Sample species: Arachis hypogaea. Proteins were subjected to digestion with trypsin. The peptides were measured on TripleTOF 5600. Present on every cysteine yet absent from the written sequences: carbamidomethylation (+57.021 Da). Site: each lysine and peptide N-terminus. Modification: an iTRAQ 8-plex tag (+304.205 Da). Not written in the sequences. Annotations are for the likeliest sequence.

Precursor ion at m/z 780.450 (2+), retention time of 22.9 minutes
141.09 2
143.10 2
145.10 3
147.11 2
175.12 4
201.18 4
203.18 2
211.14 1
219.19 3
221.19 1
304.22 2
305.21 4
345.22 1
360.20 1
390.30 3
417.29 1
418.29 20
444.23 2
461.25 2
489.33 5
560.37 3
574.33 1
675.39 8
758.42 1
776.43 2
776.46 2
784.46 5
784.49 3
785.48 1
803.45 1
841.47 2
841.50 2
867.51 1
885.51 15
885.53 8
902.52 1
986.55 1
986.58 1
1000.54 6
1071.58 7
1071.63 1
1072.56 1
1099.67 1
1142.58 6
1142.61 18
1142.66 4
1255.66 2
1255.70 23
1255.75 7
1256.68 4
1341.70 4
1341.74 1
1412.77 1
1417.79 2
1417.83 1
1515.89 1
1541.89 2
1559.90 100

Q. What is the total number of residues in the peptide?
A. Length: 12 residues.

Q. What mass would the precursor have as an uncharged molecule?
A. 1558.885 Da, i.e. (m/z − 1.00728) × 2.

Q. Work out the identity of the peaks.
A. 175.12 [y1]; 360.20 [y3]; 390.30 [a1]; 418.29 [b1]; 444.23 [y4-NH3]; 461.25 [y4]; 489.33 [b2]; 560.37 [b3]; 574.33 [y5]; 675.39 [b4]; 758.42 [b5-H2O]; 776.46 [b5]; 784.46 [y7]; 867.51 [y8-H2O]; 885.51 [y8]; 986.58 [b7]; 1000.54 [y9]; 1071.58 [y10]; 1099.67 [b8]; 1142.61 [y11]; 1559.90 [prec]

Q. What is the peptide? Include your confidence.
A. LAADTPLLTGQR
Conf.: 0.99

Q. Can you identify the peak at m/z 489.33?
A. m/z 489.33 is assigned as b2, that is, the first 2 residues (LA), charge 1+.

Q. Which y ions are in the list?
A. y1, y3, y4, y5, y7, y8, y9, y10 and y11.

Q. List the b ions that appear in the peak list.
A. b1, b2, b3, b4, b5, b7 and b8.

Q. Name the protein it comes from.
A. V-type proton ATPase catalytic subunit A (Ahy_A04g021649, A0A445DLJ6), residues 307 to 318 (shared; other genes: 1).